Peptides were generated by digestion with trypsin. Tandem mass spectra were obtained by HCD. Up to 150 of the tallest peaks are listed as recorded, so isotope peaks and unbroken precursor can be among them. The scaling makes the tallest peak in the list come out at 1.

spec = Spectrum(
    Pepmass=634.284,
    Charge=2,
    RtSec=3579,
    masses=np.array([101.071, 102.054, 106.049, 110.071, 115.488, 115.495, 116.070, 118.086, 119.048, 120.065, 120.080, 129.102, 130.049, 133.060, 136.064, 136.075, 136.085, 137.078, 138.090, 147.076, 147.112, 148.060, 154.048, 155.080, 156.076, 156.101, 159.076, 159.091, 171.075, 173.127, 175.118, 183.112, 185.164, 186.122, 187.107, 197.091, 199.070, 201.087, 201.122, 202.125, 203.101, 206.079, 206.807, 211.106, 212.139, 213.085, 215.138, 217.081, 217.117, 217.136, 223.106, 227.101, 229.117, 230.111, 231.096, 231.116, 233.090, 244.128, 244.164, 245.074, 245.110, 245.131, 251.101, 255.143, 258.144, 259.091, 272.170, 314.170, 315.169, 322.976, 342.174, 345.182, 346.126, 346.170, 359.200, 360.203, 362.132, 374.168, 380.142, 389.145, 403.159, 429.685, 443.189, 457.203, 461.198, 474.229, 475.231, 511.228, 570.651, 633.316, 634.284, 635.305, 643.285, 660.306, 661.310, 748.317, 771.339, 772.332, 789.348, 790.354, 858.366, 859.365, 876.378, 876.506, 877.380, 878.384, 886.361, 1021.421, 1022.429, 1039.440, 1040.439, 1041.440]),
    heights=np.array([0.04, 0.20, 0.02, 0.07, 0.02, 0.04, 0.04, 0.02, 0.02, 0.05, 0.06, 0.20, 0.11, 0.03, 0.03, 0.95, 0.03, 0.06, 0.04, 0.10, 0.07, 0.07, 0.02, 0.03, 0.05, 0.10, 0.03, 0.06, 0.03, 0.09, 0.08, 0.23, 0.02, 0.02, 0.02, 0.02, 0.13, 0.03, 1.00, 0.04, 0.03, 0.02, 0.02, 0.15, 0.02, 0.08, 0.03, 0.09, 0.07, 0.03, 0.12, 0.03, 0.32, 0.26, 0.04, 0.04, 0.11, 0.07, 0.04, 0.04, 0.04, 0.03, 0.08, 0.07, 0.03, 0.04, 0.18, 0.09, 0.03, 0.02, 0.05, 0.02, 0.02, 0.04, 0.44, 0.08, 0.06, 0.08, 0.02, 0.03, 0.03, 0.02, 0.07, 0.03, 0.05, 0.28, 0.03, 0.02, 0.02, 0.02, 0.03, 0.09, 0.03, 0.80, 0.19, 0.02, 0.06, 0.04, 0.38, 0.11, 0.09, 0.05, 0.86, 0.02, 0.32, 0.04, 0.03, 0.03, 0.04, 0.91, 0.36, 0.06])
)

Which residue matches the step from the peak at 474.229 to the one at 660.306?
The interval measures 186.077 and matches tryptophan (W), residue mass 186.079.

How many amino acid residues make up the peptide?
Its length is 10 residues.

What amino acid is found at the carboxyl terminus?
R (arginine).

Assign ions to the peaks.
mz,ion
102.054,a1
136.075,imm. Y
137.078,imm. Y iso1
159.091,imm. W
175.118,y1
199.070,int(SE-18)
201.122,a2
202.125,a2 iso1
211.106,b2-18
217.081,int(SE)
223.106,int(YS-28)
229.117,b2
233.090,int(YS-18)
251.101,int(YS)
255.143,y2-17
272.170,y2
342.174,y3-17
359.200,y3
360.203,y3 iso1
362.132,int(YSE-18)
374.168,b3-18
380.142,int(YSE)
389.145,int(WDS)
403.159,int(SEW)
429.685,y7-18(2+)
457.203,y4-17
461.198,b4-18
474.229,y4
475.231,y4 iso1
643.285,y5-17
660.306,y5
661.310,y5 iso1
771.339,y6-18
789.348,y6
790.354,y6 iso1
858.366,y7-18
859.365,y7-18 iso1
876.378,y7
877.380,y7 iso1
878.384,y7 iso2
1021.421,y8-18
1022.429,y8-18 iso1
1039.440,y8
1040.439,y8 iso1
1041.440,y8 iso2

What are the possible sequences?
{"EVYSEWDSPR": "99%"}